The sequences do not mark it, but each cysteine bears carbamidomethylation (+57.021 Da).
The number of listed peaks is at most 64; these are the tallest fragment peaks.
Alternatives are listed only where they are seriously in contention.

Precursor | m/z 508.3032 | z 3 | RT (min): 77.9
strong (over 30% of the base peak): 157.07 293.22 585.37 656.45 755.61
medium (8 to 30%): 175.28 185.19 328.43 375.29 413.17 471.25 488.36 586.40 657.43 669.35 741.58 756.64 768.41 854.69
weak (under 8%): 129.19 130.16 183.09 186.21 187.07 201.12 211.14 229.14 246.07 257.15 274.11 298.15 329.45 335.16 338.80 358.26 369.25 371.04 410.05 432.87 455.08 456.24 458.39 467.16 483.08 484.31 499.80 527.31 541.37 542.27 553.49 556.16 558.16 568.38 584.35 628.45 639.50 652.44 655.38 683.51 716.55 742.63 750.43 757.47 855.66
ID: AIIDAGQVVAPLSIR
Confidence in the match: near certain
Modified residues: none
Intensity explained: 67%
Bonds covered: 12 of 14
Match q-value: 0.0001
Protein: DNA-directed RNA polymerase subunit beta' (rpoC, A9W8N9)
Position in protein: 830-844
Organism: Methylorubrum extorquens
Interpreted peaks: 157.07 = a(2) or y(1)-H2O, 175.28 = y(1), 185.19 = b(2), 293.22 = y(5)²⁺, 298.15 = b(3), 375.29 = y(3), 413.17 = b(4), 471.25 = y(4)-NH3, 484.31 = b(5), 488.36 = y(4), 541.37 = b(6), 585.37 = y(5), 586.40 = y(5) isotope, 656.45 = y(6), 657.43 = y(6) isotope, 669.35 = b(7), 755.61 = y(7), 756.64 = y(7) isotope, 768.41 = b(8), 854.69 = y(8), 855.66 = y(8) isotope

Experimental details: Sample source (organism): Methylorubrum extorquens PA1. Digestion was done with trypsin. Mass spectrometer: Orbitrap Fusion. Fragmentation method: HCD. Fragments were measured at unit resolution, so match them within 0.5 m/z.